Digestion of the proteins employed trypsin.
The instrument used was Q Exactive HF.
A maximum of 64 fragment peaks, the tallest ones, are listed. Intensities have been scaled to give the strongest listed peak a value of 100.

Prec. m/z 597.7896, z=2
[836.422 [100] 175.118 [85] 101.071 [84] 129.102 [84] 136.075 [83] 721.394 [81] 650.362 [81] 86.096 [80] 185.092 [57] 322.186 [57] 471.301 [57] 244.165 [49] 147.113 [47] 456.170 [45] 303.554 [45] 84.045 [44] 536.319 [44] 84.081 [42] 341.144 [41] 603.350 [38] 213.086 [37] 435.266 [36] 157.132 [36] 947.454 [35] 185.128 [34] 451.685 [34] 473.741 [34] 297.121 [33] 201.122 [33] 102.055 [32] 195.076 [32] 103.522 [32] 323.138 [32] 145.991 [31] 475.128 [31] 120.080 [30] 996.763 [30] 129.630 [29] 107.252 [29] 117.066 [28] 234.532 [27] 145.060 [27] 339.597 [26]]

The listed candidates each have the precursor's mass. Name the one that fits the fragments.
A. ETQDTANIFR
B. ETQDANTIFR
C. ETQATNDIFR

It's B: ETQDANTIFR. Number of matched b and y ions: 5 for A, 7 for B and 4 for C.

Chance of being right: 0.99
Ion assignments:
| m/z | ion |
|---|---|
| 84.045 | E-H2O immonium |
| 86.096 | L/I immonium |
| 101.071 | Q immonium |
| 102.055 | a1 |
| 120.080 | F immonium |
| 175.118 | y1 |
| 213.086 | b2-H2O |
| 322.186 | y2 |
| 341.144 | b3-H2O |
| 435.266 | y3 |
| 456.170 | b4-H2O |
| 473.741 | y8-H2O++ |
| 536.319 | y4 |
| 650.362 | y5 |
| 721.394 | y6 |
| 836.422 | y7 |
| 947.454 | y8-NH3 |